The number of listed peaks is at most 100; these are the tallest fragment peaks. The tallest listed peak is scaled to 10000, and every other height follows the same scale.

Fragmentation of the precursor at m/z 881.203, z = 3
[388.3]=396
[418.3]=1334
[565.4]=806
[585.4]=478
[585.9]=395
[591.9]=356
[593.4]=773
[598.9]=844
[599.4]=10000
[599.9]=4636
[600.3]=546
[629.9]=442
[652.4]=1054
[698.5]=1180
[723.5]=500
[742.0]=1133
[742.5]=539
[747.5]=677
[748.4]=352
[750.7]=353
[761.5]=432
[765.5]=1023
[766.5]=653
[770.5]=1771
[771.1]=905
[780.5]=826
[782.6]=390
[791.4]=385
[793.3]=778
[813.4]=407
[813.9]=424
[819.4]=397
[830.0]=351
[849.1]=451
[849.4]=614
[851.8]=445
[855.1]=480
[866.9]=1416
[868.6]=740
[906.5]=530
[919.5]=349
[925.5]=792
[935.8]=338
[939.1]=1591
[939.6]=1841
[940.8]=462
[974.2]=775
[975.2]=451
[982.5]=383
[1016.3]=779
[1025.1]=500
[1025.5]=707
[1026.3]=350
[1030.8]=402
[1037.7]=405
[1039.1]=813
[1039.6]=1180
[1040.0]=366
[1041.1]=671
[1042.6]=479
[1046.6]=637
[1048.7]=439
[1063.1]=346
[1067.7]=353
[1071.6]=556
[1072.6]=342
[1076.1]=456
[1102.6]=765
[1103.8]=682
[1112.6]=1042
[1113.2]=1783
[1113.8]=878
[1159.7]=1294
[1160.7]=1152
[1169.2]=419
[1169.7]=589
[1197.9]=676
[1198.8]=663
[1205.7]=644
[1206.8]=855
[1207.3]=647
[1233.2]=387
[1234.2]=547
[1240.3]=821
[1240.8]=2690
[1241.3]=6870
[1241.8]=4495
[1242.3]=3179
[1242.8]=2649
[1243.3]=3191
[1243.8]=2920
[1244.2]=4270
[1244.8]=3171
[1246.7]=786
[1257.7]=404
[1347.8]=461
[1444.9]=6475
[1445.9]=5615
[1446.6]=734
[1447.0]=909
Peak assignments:
- y5, 593.4
- y8 +LTV, 906.5
- y10 +PV, 1102.6
- y11 +G, 1159.7
- y12 +S, 1246.7
- y13 +T, 1347.8
- y14 +P, 1444.9
- y15²⁺ +K(tmtpro), 939.1
- y17²⁺ +SL, 1039.6
- y18²⁺ +F, 1112.6
- b1 +(tmtpro)-L, 418.3
- b2 +F, 565.4
- b3 +S, 652.4
- b4 +L, 765.5
- b5 +K(tmtpro), 1197.9
- b5²⁺, 599.4
- b7²⁺ +PT, 698.5
- b8²⁺ +S, 742.0
- b9²⁺ +G, 770.5
- b11²⁺ +PV, 868.6
- b17²⁺, 1205.7
- b18²⁺ +G, 1234.2
- b4-H2O, 747.5
- b4-H2O 13C, 748.4
- b4 13C, 766.5
- y11 13C, 1160.7
- y14 13C, 1445.9
Peptide: (tmtpro)-LFSLK(tmtpro)PTSGPVLTVTLFGR, probability 0.99
Mods: a TMTpro tag on the N-terminus and a TMTpro tag on K5 | Monoisotopic mass: 2640.5864 Da | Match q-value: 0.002 | Observed mass: 2640.587 Da | Residues the ladder does not order: P10-V11, L12-V14, T15-F17

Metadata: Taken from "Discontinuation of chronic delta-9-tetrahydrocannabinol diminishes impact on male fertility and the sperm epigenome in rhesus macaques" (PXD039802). Derived from Macaca mulatta. Experimental condition: run type: fraction series; material: seminal fluid; mixed conditions: pre-THC, moderate THC, heavy THC and post-discontinuation samples plus pooled reference. The protease used was trypsin. Spectrometer: Orbitrap Fusion. Fragment m/z values are accurate only to about 0.5.